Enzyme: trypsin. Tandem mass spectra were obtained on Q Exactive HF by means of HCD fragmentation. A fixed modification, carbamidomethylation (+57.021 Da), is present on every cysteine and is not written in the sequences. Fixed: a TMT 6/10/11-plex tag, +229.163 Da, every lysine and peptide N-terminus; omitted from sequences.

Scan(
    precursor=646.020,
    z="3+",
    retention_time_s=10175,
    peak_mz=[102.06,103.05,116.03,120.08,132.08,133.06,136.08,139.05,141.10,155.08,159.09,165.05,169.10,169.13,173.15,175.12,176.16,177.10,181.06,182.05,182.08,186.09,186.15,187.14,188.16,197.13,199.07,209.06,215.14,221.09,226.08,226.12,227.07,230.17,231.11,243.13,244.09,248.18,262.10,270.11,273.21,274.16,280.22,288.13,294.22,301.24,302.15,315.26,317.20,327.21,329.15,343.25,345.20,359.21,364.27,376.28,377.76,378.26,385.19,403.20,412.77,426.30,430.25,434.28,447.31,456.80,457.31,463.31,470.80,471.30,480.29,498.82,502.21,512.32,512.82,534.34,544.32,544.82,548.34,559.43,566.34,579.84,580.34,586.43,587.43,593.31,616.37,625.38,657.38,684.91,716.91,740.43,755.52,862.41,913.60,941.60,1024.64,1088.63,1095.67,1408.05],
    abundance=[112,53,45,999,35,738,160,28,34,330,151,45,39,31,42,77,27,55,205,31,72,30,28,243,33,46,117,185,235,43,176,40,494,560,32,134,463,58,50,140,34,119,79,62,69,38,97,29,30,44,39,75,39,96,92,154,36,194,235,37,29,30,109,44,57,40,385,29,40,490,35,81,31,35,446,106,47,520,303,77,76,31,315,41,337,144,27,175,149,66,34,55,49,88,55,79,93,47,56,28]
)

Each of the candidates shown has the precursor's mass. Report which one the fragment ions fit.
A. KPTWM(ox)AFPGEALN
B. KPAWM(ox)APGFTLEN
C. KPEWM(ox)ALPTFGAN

KPAWM(ox)APGFTLEN, choice B. Matches among the b and y ions: 3 for A, 12 for B and 3 for C.

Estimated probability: 0.99
Peak identities:
imm. F	120.08
y1	133.06
intact tag	230.17
b5 2+	544.82
b4 2+	471.30
y2-H2O	244.09
b1	587.43
b6 2+	580.34
b3 2+	378.26
imm. W	159.09
b8 2+	657.38
imm. E	102.06
PGF internal	302.15
b5-CH4SO	1024.64
b4	941.60
a1	559.43
b1 2+	294.22
b6-CH4SO	1095.67
a4	913.60
y2	262.10
b3	755.52
b5	1088.63
y1-NH3	116.03
APG internal	226.12
PGFT internal	403.20
PAWM(ox) internal	502.21